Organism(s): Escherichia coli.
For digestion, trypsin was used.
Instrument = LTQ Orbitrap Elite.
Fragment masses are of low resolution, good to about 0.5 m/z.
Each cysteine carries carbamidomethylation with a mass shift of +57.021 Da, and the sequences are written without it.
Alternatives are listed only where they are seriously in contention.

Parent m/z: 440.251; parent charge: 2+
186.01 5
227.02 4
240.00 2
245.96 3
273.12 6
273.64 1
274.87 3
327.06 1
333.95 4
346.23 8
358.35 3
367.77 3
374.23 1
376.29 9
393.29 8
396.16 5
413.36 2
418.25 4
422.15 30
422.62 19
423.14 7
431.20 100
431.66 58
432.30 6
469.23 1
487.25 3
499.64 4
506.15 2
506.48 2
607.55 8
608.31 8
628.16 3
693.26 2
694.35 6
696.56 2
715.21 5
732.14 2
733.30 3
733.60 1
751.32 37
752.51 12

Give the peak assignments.
y2 245.96, y3 393.29, y4 506.15, y6 694.35, y7 751.32, b3 186.01, b4 273.12, b6 487.25, b6-H2O 469.23, b8-H2O 715.21, y7²⁺ or y3-NH3 376.29, parent-H2O²⁺ 431.20, y7 iso1 752.51

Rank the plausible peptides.
GAGSTIFVK
Probability correct: 99%

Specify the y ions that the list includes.
y2, y3, y4, y6 and y7.

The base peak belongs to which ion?
The peak at m/z 431.20 is the ion parent-H2O²⁺, which here means the whole peptide after loss of water.

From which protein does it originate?
Alpha-galactosidase (melA, P06720), residues 11 to 19.